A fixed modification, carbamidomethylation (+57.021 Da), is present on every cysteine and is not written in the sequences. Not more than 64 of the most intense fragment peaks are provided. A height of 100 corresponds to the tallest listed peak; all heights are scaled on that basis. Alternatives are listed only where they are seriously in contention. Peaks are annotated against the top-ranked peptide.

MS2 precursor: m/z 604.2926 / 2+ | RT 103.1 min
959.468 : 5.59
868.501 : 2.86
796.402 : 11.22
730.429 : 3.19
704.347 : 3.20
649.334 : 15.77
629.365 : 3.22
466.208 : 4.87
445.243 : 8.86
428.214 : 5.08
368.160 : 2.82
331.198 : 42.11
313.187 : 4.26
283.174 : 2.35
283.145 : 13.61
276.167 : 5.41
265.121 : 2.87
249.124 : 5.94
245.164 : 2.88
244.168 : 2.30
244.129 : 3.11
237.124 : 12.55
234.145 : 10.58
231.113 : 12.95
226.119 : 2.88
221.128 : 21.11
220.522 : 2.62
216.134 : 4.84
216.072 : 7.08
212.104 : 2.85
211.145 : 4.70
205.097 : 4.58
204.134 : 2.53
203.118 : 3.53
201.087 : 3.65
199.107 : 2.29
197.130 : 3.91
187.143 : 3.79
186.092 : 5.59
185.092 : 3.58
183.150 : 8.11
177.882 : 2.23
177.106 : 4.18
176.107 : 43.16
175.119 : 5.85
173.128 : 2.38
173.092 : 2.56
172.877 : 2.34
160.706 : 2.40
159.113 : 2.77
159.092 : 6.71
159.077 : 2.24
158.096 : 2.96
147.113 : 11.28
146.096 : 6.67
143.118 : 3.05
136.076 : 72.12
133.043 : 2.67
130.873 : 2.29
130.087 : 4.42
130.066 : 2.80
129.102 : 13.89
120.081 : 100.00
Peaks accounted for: 147.113 -> y1 +K | 234.145 -> y2 +S | 331.198 -> y3 +P | 445.243 -> y4 +N | 649.334 -> y6 +GF | 796.402 -> y7 +F | 959.468 -> y8 +Y | 249.124 -> b2 +FT | 129.102 -> y1-H2O | 130.087 -> y1-NH3 | 216.134 -> y2-H2O | 313.187 -> y3-H2O | 428.214 -> y4-NH3 | 231.113 -> b2-H2O | 221.128 -> a2 | 185.092 -> internal PS | 205.097 -> internal FG | 212.104 -> internal NP | 237.124 -> internal TY-CO | 265.121 -> internal TY | 368.160 -> internal YFG | 466.208 -> internal FGFN | 120.081 -> Imm-F | 136.076 -> Imm-Y
Top hit: FTYFGFNPSK
Confidence in the match: 99%
Modified residues: none; Elemental formula: C60H78N12O15; Precursor error: -0.3 ppm; Intensity explained: 67%; Cleavages seen: 7 of 9; Protein: Conjugal transfer protein (pilX9, B1VJ54); Protein positions: 222-231; Species: Proteus mirabilis; Order not fixed by the main ion series: F1-T2, G5-F6

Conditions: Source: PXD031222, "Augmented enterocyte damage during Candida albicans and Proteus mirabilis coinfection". Species listed for the study: Candida albicans and Proteus mirabilis HI4320. The sample: strain: HI4320; medium: KBM cell culture medium; treatment: none (unconditioned medium); time: 5 h. The proteins were cleaved with trypsin. MS/MS acquired on Q Exactive HF.